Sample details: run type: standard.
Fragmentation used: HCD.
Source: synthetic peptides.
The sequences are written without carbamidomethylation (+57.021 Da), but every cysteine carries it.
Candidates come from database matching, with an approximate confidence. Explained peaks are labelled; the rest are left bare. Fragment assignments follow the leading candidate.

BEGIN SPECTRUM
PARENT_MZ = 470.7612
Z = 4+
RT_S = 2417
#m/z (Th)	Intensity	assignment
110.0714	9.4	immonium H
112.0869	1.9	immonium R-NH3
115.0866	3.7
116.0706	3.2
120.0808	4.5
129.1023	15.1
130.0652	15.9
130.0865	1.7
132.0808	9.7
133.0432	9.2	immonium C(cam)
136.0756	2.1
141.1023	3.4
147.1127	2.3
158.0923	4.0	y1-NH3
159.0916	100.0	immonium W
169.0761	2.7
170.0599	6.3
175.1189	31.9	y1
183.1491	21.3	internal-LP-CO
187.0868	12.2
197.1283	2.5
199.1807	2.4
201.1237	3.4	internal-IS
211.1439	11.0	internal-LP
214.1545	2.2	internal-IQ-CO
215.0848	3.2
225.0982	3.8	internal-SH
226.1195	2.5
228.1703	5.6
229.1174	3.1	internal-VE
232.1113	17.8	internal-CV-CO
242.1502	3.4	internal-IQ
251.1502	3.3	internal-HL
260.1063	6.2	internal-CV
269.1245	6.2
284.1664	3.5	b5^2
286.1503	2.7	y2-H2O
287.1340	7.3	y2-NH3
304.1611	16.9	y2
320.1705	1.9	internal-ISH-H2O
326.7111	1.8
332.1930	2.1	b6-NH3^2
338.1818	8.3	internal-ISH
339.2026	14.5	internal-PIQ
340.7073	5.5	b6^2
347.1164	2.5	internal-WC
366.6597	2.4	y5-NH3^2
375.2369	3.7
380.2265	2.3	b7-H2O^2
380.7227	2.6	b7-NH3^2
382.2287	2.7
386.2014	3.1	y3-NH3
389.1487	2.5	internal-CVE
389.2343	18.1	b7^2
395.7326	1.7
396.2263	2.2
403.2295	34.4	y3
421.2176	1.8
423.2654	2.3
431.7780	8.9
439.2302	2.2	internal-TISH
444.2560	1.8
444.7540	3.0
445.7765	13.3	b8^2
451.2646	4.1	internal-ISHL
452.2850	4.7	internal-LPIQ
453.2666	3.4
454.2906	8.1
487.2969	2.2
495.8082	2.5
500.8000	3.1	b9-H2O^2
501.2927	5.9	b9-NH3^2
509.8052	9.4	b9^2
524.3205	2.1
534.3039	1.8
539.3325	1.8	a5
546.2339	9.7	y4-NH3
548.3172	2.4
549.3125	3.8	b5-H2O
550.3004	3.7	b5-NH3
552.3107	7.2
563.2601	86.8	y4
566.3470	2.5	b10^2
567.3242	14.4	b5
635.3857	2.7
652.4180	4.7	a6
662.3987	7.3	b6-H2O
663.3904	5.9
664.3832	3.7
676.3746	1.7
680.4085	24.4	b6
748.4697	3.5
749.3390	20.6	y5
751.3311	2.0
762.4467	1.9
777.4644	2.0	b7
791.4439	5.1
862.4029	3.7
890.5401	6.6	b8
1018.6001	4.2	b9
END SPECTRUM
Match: KTISHLPIQLWCVER [very high]
PTMs: only the fixed ones; Theoretical neutral mass: 1879.0138 Da; Error: +1.0 ppm; Explained intensity: 75%; Bonds covered: 10 of 14; Observed mass: 1879.016 Da; Residues whose order the peaks leave open: K1-H5